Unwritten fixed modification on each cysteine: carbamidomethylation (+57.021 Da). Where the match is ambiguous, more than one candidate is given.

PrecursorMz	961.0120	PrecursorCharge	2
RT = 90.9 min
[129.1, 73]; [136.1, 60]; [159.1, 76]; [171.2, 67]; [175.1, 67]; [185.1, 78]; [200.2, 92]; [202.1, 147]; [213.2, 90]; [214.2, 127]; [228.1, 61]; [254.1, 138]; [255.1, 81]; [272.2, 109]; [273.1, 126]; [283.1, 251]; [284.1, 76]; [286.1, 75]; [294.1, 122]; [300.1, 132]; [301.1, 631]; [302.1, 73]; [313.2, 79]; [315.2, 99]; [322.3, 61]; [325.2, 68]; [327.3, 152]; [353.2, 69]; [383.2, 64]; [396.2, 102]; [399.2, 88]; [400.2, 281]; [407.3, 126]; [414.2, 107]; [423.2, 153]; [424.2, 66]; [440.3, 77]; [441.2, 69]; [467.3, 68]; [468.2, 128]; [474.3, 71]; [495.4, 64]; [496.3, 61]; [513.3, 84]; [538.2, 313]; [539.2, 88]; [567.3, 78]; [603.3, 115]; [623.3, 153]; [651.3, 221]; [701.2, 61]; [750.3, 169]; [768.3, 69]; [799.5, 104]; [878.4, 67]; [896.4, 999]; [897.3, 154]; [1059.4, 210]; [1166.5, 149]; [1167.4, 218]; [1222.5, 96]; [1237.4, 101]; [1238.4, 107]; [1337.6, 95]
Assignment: NSVVLWYYPPVEDIVK - very strong, 99%
PTMs: none | Molecular formula: C93H137N19O25 | Precursor error: +3.2 ppm | Matched intensity: 45% | Backbone bonds with an ion: 10 of 15 | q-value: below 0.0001 | From protein: Uncharacterized protein (SPN3US_0236, G5DEX9) | Observed mass: 1920.009 Da | Stretches of unproven order: N1-S2, P10-V11, D13-K16
Peaks accounted for:
[129.1, 73] <y(1)-H2O>; [136.1, 60] <Imm-Y>; [159.1, 76] <Imm-W>; [171.2, 67] <?>; [175.1, 67] <?>; [185.1, 78] <b(2)-NH3>; [200.2, 92] <?>; [202.1, 147] <b(2)>; [213.2, 90] <?>; [214.2, 127] <?>; [228.1, 61] <y(2)-H2O>; [254.1, 138] <?>; [255.1, 81] <?>; [272.2, 109] <?>; [273.1, 126] <a(3)>; [283.1, 251] <b(3)-H2O>; [284.1, 76] <?>; [286.1, 75] <?>; [294.1, 122] <?>; [300.1, 132] <?>; [301.1, 631] <b(3)>; [302.1, 73] <?>; [313.2, 79] <?>; [315.2, 99] <?>; [322.3, 61] <?>; [325.2, 68] <?>; [327.3, 152] <?>; [353.2, 69] <?>; [383.2, 64] <b(4)-NH3>; [396.2, 102] <?>; [399.2, 88] <?>; [400.2, 281] <b(4)>; [407.3, 126] <?>; [414.2, 107] <?>; [423.2, 153] <?>; [424.2, 66] <?>; [440.3, 77] <?>; [441.2, 69] <?>; [467.3, 68] <?>; [468.2, 128] <?>; [474.3, 71] <y(4)>; [495.4, 64] <b(5)-H2O>; [496.3, 61] <?>; [513.3, 84] <b(5)>; [538.2, 313] <?>; [539.2, 88] <?>; [567.3, 78] <?>; [603.3, 115] <y(5)>; [623.3, 153] <?>; [651.3, 221] <?>; [701.2, 61] <?>; [750.3, 169] <?>; [768.3, 69] <?>; [799.5, 104] <y(7)>; [878.4, 67] <y(8)-H2O>; [896.4, 999] <y(8)>; [897.3, 154] <y(8) isotope>; [1059.4, 210] <y(9)>; [1166.5, 149] <?>; [1167.4, 218] <?>; [1222.5, 96] <y(10)>; [1237.4, 101] <?>; [1238.4, 107] <?>; [1337.6, 95] <?>

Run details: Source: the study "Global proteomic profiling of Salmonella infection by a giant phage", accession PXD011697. The origin of the sample is Salmonella phage SPN3US. The sample: material: cells; medium: M9CA medium with glucose. Digestion: trypsin. Spectrometer: Orbitrap Fusion Lumos. Low-resolution MS/MS; allow 0.5 m/z on fragment masses.